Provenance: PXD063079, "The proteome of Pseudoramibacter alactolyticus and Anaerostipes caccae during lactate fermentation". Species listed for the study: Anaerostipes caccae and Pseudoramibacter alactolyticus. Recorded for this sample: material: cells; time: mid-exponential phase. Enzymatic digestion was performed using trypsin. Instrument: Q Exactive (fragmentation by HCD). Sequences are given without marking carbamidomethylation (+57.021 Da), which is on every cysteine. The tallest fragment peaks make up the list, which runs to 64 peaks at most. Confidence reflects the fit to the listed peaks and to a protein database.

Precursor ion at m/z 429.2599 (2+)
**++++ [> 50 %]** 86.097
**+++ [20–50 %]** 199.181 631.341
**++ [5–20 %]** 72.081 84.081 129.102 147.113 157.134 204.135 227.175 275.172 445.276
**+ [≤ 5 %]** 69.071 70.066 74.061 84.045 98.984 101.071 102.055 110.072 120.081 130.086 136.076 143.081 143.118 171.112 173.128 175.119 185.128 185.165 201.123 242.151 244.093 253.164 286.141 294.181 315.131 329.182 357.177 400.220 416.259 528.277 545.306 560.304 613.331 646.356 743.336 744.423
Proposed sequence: LIADGIAGK (almost certain)
Modified residues: none
Molecular formula: C38H68N10O12
Precursor error: +4.0 ppm
Intensity explained: 80%
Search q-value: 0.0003
Protein: N-acetylmuramoyl-L-alanine amidase (ANACAC_03083, B0MHX1)
Location: 167-175
Protein's organism: Anaerostipes caccae
Measured neutral mass: 856.505 Da
Stretches of unproven order: G5-I6
Identified fragments:
imm K-NH3 84.081
imm L/I 86.097
y1-H2O 129.102
y1-NH3 130.086
int GI-CO 143.118
y1 147.113
int IA-CO 157.134
int GI 171.112
int IA 185.128
a2 199.181
y2 204.135
b2 227.175
int GIA 242.151
int ADG 244.093
y3 275.172
int DGI 286.141
int IADG 357.177
y5 445.276
y6 560.304
y7-H2O 613.331
y7 631.341
y8 744.423